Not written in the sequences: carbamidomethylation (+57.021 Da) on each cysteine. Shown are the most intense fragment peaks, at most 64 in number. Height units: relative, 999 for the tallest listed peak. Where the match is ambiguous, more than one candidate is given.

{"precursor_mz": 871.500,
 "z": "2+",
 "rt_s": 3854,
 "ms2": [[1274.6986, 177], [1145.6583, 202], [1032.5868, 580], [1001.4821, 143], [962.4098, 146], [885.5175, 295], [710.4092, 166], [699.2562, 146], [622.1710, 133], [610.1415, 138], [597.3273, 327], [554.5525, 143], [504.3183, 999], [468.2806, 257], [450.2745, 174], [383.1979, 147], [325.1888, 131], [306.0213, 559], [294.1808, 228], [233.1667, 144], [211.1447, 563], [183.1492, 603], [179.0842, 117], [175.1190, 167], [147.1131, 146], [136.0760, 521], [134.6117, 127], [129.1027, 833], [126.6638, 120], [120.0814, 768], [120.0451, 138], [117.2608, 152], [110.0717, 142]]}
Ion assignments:
- immonium F, 120.0814
- y_1-H2O, 129.1027
- y_1, 147.1131
- a_2, 183.1492
- b_2, 211.1447
- y_2, 294.1808
- internal PVQ, 325.1888
- b_4-H2O, 450.2745
- b_4, 468.2806
- y_4, 504.3183
- b_5, 597.3273
- b_6, 710.4092
- y_8, 885.5175
- y_9, 1032.5868
- y_10, 1145.6583
- y_11, 1274.6986
Ranked matches:
1. [+26.0157]-IAKEEIFGPVQPLFK, probability 80%
2. other, probability 20%
Observed mass: 1740.985 Da

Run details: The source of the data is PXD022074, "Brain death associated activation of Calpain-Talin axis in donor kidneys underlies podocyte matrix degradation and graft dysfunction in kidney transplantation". The sample was taken from Homo sapiens. Sample details: run type: fraction series; material: kidney cortex biopsy, pooled; fraction: gel slice 13. The protease here was trypsin. Analysis was carried out on Q Exactive HF.